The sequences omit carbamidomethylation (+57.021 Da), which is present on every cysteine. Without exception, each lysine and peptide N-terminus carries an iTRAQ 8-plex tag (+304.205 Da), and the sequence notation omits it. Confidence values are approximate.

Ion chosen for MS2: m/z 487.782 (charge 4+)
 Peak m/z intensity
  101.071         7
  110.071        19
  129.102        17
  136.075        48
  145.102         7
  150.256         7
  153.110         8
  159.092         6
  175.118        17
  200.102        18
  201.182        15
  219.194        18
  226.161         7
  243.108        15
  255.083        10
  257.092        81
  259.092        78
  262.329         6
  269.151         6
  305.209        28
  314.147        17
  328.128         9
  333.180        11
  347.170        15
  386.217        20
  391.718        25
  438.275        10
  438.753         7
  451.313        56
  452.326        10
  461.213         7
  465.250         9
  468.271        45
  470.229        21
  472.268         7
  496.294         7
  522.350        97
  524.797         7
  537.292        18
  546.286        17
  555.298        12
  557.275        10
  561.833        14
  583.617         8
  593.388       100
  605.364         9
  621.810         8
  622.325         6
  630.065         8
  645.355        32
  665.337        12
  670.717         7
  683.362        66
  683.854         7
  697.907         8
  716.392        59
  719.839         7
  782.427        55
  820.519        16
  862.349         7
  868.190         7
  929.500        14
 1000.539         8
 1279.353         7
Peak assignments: {"imm. Q": 101.071, "imm. Y": 136.075, "internal AQ": 200.102, "y1++": 226.161, "internal QN": 243.108, "cleaved tag": 305.209, "internal AQN": 314.147, "internal FAQ": 347.170, "y1+": 451.313, "internal FAQN": 461.213, "b1+": 468.271, "y2+": 522.350, "b2-H2O+": 537.292, "b2+": 555.298, "y3+": 593.388, "b3+": 683.362, "b4+": 782.427, "y5+": 820.519, "b5+": 929.500, "b6+": 1000.539}
Leading candidate: YSQVFAQNIAAK
Match confidence: near certain, 99%
Alternative assignments: none
Formula: C75[13C]14H142N22[15N]2O24
Calculated mass: 1947.1039 Da
Cleavages seen: 10 of 11
Stretches of unproven order: N8-I9

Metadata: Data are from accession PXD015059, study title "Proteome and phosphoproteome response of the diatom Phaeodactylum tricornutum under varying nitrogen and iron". Sampled organism(s): Phaeodactylum tricornutum. Recorded for this sample: material: cells; fraction: fraction 2. MS used: LTQ Orbitrap Velos.